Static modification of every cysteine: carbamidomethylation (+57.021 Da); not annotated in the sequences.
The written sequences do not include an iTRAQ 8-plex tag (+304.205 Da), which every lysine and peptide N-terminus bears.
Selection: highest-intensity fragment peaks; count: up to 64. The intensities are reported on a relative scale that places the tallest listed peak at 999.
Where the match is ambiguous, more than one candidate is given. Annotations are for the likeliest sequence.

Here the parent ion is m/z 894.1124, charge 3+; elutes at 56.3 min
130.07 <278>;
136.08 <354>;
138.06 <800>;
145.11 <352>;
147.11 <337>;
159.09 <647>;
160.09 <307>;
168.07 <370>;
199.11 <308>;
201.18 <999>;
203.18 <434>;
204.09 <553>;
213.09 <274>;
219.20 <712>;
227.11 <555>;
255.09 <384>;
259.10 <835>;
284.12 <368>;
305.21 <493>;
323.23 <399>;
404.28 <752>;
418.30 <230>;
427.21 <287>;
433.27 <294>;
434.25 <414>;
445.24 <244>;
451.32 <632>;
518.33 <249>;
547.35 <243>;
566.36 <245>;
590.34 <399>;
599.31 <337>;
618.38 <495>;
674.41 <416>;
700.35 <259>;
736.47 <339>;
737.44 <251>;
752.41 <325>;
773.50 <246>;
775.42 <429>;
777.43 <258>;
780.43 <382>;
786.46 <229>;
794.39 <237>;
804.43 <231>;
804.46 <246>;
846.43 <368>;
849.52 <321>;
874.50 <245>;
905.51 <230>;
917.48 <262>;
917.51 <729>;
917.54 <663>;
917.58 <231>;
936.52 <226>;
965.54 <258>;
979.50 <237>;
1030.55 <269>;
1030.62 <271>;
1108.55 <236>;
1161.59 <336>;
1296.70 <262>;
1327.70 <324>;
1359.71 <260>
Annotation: 451.32 -> y1 +K | 874.50 -> y5 | 434.25 -> b1 +E | 700.35 -> b3 +EH | 1161.59 -> b7 | 305.21 -> tag ion
Best match: EEHNSIFMLNDDGTANHK
Match probability: 40%
Precursor neutral mass: 2679.315 Da

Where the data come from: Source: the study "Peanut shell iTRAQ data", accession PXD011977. Species of origin: Arachis hypogaea. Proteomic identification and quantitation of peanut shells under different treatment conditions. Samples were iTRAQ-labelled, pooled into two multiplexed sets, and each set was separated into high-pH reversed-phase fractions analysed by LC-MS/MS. The sample: run type: fraction series; material: shell; extract: high-pH reversed-phase peptide fraction; itraq channels: mixed treatment conditions. Cleaved with trypsin. MS used: TripleTOF 5600.